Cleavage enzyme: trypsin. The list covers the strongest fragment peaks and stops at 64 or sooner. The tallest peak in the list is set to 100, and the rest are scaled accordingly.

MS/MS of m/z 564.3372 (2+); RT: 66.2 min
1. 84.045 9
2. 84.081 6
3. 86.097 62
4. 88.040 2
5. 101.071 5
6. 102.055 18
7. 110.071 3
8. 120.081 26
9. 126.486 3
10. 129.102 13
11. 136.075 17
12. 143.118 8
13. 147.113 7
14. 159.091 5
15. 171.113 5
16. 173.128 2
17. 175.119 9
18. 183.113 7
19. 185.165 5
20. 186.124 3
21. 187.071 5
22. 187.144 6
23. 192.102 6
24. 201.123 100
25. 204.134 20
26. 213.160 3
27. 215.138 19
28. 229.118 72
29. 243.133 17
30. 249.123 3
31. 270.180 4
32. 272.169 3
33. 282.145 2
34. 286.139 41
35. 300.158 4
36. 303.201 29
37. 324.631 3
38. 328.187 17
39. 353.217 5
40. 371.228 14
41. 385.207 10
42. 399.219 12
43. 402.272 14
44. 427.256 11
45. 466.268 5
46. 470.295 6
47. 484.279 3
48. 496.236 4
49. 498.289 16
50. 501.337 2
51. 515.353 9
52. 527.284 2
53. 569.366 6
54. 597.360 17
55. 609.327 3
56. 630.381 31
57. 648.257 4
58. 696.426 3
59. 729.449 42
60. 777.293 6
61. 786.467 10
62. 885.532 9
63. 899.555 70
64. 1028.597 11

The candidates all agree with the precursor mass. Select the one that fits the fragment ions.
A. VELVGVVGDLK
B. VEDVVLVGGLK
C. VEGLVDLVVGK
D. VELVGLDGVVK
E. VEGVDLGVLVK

Best fit: C

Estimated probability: 99%
Peak identities: 201.123 is a2, 229.118 is b2, 899.555 is y9, 86.097 is imm. L/I, 729.449 is y7, 286.139 is b3, 630.381 is y6, 303.201 is y3, 204.134 is y2, 102.055 is imm. E, 328.187 is int(LVD), 498.289 is b5, 371.228 is a4, 402.272 is y4, 129.102 is y1-H2O, 399.219 is b4, 1028.597 is y10, 427.256 is int(VDLV), 385.207 is int(GLVD), 84.045 is imm. E-H2O, 515.353 is y5, 143.118 is int(GL-CO), 147.113 is y1, 84.081 is imm. K-NH3, 470.295 is a5, 171.113 is int(GL), 187.071 is int(EG), 185.165 is int(LV-CO), 270.180 is int(GLV), 186.124 is y2-H2O, 213.160 is int(LV), 88.040 is imm. D